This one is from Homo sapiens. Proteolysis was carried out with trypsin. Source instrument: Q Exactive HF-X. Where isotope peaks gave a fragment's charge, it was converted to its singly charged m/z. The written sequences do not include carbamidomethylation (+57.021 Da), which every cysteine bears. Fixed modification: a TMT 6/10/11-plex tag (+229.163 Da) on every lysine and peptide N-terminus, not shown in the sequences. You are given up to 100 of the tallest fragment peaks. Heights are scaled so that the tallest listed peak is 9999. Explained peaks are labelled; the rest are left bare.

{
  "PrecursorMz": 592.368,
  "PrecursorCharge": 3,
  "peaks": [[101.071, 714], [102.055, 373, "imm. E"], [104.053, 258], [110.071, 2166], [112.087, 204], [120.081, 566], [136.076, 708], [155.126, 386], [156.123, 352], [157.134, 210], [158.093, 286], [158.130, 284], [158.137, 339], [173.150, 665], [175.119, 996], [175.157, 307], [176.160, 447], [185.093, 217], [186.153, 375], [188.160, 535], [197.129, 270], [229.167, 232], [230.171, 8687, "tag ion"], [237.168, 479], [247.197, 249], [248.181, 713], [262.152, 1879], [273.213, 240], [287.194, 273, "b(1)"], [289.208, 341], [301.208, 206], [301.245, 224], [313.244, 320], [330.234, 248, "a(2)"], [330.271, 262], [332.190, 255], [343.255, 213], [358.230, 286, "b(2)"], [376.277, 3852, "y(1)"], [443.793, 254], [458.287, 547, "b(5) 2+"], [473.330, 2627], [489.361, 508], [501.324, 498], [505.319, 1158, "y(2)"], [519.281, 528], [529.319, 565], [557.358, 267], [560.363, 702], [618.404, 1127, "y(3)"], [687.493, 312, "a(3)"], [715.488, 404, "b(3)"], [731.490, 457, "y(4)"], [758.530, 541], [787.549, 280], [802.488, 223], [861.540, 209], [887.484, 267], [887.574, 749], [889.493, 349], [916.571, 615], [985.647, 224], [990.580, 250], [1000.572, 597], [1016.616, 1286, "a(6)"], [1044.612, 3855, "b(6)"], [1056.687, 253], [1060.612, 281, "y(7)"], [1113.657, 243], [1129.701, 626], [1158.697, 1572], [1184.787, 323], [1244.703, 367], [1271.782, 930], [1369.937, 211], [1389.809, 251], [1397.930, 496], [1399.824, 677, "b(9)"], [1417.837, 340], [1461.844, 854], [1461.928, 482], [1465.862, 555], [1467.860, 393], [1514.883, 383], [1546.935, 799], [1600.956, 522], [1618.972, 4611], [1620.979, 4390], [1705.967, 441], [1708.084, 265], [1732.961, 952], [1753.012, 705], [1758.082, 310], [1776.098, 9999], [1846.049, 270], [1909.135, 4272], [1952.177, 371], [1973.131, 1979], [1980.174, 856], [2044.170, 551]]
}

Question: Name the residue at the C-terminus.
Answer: K, lysine.

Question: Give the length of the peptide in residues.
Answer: Residue count: 10.

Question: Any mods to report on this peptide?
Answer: No modification to report.

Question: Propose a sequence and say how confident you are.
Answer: GAKAEEILEK, very high

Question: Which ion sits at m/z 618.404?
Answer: Identity of m/z 618.404: y(3) - the last 3 residues (LEK), charge 1+.

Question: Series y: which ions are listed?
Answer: y1, y2, y3, y4 and y7.